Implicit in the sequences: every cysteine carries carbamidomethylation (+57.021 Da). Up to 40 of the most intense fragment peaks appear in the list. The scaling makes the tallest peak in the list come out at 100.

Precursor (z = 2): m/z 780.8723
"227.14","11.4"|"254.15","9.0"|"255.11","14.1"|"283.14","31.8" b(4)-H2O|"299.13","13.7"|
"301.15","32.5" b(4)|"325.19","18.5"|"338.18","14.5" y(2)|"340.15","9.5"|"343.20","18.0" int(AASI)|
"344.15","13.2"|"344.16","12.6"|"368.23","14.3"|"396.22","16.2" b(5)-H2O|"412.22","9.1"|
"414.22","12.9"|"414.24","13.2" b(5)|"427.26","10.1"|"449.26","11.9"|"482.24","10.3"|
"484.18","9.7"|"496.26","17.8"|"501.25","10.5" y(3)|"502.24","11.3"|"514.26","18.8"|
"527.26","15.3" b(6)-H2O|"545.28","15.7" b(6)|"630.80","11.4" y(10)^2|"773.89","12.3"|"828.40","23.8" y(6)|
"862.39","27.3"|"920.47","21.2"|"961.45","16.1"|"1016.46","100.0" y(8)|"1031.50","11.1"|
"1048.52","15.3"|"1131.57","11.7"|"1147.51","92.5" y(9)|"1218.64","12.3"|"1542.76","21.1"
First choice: AAASIMGMNNVYYR
Probability: 90%
Molecular formula: C67H105N19O20S2; Calculated mass: 1559.7225 Da; Error: +4.9 ppm; Explained intensity: 51%; Backbone bonds with an ion: 6 of 13; Source protein: Alkyl hydroperoxide reductase AhpD (ahpD, Q578J2); Position in protein: 73-86; Organism: Brucella abortus; Measured neutral mass: 1559.730 Da; Residues the ladder does not order: A1-S4, G7-M8, N9-V11, Y13-R14

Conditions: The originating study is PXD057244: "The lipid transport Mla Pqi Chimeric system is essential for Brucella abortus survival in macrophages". The sample was prepared from Brucella abortus. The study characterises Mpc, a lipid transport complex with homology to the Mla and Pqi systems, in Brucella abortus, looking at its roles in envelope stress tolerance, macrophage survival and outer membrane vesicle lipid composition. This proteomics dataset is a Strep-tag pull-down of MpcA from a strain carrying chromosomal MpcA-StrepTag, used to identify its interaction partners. The sample: material: cell lysate; extract: Strep-tag affinity pull-down of MpcA (MagStrep XT beads). Peptides were produced with trypsin as the protease. Instrument: timsTOF Pro.